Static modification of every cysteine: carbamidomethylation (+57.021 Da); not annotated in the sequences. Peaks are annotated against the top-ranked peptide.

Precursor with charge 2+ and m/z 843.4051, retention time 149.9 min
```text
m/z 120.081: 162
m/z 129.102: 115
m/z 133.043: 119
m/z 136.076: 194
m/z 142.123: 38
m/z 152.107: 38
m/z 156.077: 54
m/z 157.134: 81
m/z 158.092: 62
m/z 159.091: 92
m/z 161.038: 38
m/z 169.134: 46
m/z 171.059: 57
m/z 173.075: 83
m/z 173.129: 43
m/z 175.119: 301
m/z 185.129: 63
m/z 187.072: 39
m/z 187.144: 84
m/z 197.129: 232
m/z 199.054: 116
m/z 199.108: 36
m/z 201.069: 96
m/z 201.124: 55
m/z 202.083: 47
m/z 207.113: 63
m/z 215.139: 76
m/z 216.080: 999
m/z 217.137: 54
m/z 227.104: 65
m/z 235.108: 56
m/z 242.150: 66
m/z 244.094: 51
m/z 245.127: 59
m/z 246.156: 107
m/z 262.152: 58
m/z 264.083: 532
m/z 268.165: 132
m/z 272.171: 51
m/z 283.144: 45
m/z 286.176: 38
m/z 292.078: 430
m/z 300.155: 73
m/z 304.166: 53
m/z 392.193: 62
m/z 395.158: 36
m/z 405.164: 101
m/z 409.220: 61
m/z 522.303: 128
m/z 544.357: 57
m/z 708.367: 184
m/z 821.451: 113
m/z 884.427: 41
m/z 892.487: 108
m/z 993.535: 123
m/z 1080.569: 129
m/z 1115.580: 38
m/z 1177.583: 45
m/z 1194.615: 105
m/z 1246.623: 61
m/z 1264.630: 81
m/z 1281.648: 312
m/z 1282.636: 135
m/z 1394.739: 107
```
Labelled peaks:
m/z 120.081: F immonium
m/z 133.043: a_1+
m/z 157.134: AI-CO internal
m/z 158.092: y_1-NH3+
m/z 173.129: IS-CO internal
m/z 175.119: y_1+
m/z 185.129: AI internal
m/z 187.072: GE internal
m/z 201.124: IS internal
m/z 202.083: SN internal
m/z 207.113: FS-CO internal
m/z 235.108: FS internal
m/z 242.150: AIG internal
m/z 245.127: y_2-NH3+
m/z 262.152: y_2+
m/z 264.083: a_2+
m/z 268.165: TAI-H2O internal
m/z 286.176: TAI internal
m/z 292.078: b_2+
m/z 300.155: IGE internal
m/z 392.193: y_3-NH3+
m/z 405.164: b_3+
m/z 409.220: y_3+
m/z 522.303: y_4+
m/z 708.367: y_6+
m/z 821.451: y_7+
m/z 892.487: y_8+
m/z 993.535: y_9+
m/z 1080.569: y_10+
m/z 1177.583: y_11-NH3+
m/z 1194.615: y_11+
m/z 1264.630: y_12-NH3+
m/z 1281.648: y_12+
m/z 1394.739: y_13+
Leading candidate: CMISNSTAIGEIFSR [almost certain]
Modifications: only the fixed ones
Formula: C70H116N20O24S2
Mass error: +2.6 ppm
Bond coverage: 12 of 14
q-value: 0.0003
Termini: one end was not made by the enzyme
Residues whose order the peaks leave open: C1-M2, G10-E11

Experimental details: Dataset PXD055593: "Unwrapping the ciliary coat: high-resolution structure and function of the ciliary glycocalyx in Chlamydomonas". Sample species: Chlamydomonas reinhardtii. Conditions of this sample: strain: M32; genotype: wild type; material: isolated cilia. enzyme=trypsin. Note that the data were acquired on Q Exactive HF with HCD fragmentation.